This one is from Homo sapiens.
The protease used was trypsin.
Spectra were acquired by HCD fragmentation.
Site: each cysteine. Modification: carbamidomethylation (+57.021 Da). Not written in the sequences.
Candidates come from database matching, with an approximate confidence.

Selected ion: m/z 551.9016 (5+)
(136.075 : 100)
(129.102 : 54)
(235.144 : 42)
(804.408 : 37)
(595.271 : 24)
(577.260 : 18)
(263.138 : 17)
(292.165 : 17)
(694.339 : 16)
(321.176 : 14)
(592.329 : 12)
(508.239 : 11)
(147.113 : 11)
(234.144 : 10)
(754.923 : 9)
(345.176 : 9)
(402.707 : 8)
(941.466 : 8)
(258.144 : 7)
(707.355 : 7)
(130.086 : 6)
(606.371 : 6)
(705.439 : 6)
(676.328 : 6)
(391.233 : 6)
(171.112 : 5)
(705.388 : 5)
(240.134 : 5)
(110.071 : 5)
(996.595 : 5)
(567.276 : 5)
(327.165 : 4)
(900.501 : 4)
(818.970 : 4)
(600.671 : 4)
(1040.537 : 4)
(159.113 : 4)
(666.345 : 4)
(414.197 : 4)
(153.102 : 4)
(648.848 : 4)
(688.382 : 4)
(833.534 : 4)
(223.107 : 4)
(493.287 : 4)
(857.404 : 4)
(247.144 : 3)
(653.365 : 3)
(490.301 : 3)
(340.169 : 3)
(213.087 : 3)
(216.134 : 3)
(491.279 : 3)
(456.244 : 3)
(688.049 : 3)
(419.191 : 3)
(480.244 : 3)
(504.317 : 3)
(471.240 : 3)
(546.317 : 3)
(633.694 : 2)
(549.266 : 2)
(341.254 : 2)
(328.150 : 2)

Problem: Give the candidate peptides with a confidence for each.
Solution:
#1 KESYSVYVYKVLKQVHPDTGISSK - 0.99

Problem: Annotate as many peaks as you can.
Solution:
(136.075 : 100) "Imm-Y"
(129.102 : 54) "y1-H2O"
(235.144 : 42) "internal VY-CO"
(804.408 : 37) "y8"
(595.271 : 24) "b5"
(577.260 : 18) "b5-H2O"
(263.138 : 17) "internal VY"
(292.165 : 17) "internal YK"
(694.339 : 16) "b6"
(321.176 : 14) "y3"
(592.329 : 12) "y6"
(508.239 : 11) "b4"
(147.113 : 11) "y1"
(234.144 : 10) "y2"
(754.923 : 9) "y14^2+"
(345.176 : 9) "b3"
(402.707 : 8) "y8^2+"
(941.466 : 8) "y9"
(258.144 : 7) "b2"
(707.355 : 7) "y7"
(130.086 : 6) "y1-NH3"
(606.371 : 6) "unknown"
(705.439 : 6) "unknown"
(676.328 : 6) "b6-H2O"
(391.233 : 6) "internal VYK"
(171.112 : 5) "internal GI"
(705.388 : 5) "y13^2+"
(240.134 : 5) "b2-H2O"
(110.071 : 5) "Imm-H"
(996.595 : 5) "unknown"
(567.276 : 5) "a5"
(327.165 : 4) "b3-H2O"
(900.501 : 4) "y16^2+"
(818.970 : 4) "y15^2+"
(600.671 : 4) "y16^3+"
(1040.537 : 4) "y10"
(159.113 : 4) "unknown"
(666.345 : 4) "a6"
(414.197 : 4) "unknown"
(153.102 : 4) "unknown"
(648.848 : 4) "y12^2+"
(688.382 : 4) "y18^3+ M+1"
(833.534 : 4) "unknown"
(223.107 : 4) "unknown"
(493.287 : 4) "internal KQVH"
(857.404 : 4) "b7"
(247.144 : 3) "unknown"
(653.365 : 3) "unknown"
(490.301 : 3) "internal VYKV"
(340.169 : 3) "unknown"
(213.087 : 3) "internal PD"
(216.134 : 3) "y2-H2O"
(491.279 : 3) "y5"
(456.244 : 3) "unknown"
(688.049 : 3) "y18^3+"
(419.191 : 3) "unknown"
(480.244 : 3) "a4"
(504.317 : 3) "internal YKVL"
(471.240 : 3) "y9^2+"
(546.317 : 3) "y15^3+"
(633.694 : 2) "y17^3+"
(549.266 : 2) "unknown"
(341.254 : 2) "internal KVL"
(328.150 : 2) "b3-NH3"

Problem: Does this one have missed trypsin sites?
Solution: It contains 3, located after K1, K10 and K13.

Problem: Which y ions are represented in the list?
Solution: y1, y2, y3, y5, y6, y7, y8, y9, y10, y12, y13, y14, y15, y16, y17 and y18.

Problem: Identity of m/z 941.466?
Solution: Ion y9 is the peak at m/z 941.466: the last 9 residues (HPDTGISSK), charge 1+.

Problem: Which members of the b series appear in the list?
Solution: b2, b3, b4, b5, b6 and b7.